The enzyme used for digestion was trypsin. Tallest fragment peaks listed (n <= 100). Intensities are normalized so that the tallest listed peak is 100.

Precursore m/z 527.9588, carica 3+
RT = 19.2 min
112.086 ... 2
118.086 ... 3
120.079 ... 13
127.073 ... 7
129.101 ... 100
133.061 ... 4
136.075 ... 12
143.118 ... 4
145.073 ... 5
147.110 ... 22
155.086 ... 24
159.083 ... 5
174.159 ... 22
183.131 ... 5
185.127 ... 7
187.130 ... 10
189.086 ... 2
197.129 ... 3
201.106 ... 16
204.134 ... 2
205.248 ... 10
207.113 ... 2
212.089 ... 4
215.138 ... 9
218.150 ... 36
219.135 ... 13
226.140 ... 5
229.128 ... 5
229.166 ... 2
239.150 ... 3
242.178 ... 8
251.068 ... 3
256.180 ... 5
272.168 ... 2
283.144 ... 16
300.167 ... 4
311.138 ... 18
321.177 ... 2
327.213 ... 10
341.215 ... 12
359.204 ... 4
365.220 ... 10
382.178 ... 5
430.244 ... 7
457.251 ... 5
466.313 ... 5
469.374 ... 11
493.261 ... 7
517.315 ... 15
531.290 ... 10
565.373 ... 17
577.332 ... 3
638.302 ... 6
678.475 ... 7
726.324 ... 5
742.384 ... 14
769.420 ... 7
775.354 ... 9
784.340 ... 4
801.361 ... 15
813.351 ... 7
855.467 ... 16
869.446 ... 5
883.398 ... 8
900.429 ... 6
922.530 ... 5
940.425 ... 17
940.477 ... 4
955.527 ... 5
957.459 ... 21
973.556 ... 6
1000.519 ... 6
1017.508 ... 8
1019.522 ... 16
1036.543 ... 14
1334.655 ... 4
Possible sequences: {"VRPLVLEDETASPR": 0.90}
Modifications: none; Intensity explained: 12%; Backbone bonds with an ion: 10 of 13; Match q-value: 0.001
Peak identities:
112.086 → Imm-R-NH3
120.079 → b2-NH3++
207.113 → y4-NH3++
239.150 → b2-NH3
256.180 → b2
272.168 → y2
359.204 → y3
430.244 → y4
466.313 → b4
531.290 → y5
565.373 → b5
678.475 → b6
775.354 → y7
922.530 → b8